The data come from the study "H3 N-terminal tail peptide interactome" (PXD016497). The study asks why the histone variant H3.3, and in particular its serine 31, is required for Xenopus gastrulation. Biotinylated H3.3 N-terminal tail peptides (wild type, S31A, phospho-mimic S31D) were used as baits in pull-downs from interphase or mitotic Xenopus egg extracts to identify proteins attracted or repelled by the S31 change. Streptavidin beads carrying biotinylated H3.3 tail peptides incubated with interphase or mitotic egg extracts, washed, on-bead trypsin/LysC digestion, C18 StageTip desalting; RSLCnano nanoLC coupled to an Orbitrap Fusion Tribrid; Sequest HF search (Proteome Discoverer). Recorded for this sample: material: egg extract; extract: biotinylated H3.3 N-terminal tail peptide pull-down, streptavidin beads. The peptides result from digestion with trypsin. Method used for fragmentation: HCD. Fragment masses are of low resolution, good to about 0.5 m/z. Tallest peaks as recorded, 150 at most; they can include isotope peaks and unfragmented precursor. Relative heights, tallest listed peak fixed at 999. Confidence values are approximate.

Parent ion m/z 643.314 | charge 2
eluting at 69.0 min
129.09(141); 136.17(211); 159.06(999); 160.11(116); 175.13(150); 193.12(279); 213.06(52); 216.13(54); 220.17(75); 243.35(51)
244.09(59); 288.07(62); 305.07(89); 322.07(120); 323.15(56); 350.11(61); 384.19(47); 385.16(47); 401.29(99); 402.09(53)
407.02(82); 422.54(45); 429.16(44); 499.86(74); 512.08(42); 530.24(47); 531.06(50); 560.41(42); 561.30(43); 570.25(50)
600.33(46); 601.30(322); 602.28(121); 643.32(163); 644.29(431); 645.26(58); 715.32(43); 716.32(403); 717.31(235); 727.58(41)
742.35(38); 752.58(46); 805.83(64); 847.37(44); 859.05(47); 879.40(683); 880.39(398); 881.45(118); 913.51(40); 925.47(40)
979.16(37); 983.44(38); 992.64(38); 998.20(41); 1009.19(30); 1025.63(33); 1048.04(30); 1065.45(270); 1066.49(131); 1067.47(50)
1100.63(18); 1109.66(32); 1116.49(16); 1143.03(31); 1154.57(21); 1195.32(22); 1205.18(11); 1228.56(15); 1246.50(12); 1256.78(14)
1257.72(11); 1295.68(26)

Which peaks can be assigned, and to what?
159.06 [imm(W)]; 879.40 [y7]; 716.32 [y6]; 880.39 [y7+i]; 601.30 [y5]; 193.12 [a2]; 1065.45 [y8]; 717.31 [y6+i]; 175.13 [y1]; 1066.49 [y8+i]; 602.28 [y5+i]; 401.29 [y3]; 407.02 [b3]; 288.07 [y2]; 570.25 [b4]; 530.24 [y4]; 384.19 [y3-NH3]; 1228.56 [y9]

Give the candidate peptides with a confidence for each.
GYWYDAEILR [99%]

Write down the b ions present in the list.
b3 and b4.